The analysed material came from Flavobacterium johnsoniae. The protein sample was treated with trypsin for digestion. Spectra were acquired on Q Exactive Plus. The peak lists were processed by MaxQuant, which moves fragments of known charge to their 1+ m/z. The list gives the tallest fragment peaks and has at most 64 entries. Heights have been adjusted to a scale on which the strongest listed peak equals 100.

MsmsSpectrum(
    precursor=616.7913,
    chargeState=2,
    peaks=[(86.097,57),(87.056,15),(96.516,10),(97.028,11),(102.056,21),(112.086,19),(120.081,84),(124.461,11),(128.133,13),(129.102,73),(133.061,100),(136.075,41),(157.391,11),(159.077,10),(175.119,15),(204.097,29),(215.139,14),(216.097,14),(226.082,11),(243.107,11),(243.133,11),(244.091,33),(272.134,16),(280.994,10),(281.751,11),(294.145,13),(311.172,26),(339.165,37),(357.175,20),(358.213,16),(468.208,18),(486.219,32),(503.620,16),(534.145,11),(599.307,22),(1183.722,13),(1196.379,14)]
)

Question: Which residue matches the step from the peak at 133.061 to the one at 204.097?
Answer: The difference is 71.036, which corresponds to alanine (A), residue mass 71.037.

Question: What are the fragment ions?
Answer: 86.097 is imm. L/I, 87.056 is imm. N, 102.056 is a1+, 133.061 is y1+, 159.077 is int(SA), 204.097 is y2+, 215.139 is int(IE-CO), 216.097 is a2+, 226.082 is b2-H2O+, 243.107 is int(QN), 243.133 is int(IE), 244.091 is b2+, 339.165 is b3-H2O+, 357.175 is b3+, 468.208 is b4-H2O+, 486.219 is b4+, 599.307 is b5+

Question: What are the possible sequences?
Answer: ENIEIQNTSAN
Match confidence: very strong

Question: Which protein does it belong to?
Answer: MG2 domain-containing protein (SAMN05444388_101507, A0A1M5GQ84), residues 565 to 575.